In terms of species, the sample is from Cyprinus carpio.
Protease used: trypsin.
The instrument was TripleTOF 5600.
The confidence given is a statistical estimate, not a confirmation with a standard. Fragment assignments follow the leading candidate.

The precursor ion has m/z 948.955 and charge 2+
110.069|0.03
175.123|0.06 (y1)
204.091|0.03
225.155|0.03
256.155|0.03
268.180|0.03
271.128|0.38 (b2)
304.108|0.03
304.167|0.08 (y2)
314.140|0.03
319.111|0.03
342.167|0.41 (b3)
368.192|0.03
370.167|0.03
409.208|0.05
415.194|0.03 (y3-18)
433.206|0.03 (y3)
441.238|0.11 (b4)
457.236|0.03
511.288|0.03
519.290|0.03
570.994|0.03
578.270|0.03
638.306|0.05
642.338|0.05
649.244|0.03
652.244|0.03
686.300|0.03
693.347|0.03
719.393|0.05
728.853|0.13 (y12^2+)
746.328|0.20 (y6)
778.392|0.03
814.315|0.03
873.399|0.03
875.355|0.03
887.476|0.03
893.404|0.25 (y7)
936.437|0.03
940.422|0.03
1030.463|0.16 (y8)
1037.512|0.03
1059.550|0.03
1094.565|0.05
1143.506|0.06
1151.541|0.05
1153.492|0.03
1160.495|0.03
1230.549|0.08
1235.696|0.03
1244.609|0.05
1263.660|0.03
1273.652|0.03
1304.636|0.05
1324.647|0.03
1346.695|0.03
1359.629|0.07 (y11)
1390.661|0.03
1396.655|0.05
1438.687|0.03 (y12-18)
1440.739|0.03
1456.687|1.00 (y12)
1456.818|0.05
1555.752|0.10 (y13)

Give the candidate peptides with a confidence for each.
(ac)-VEAVPESIHFPSEEER, very high, 99%

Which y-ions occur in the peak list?
y1, y2, y3, y6, y7, y8, y11, y12 and y13.

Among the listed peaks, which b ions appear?
b2, b3 and b4.

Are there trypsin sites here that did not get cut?
There are none.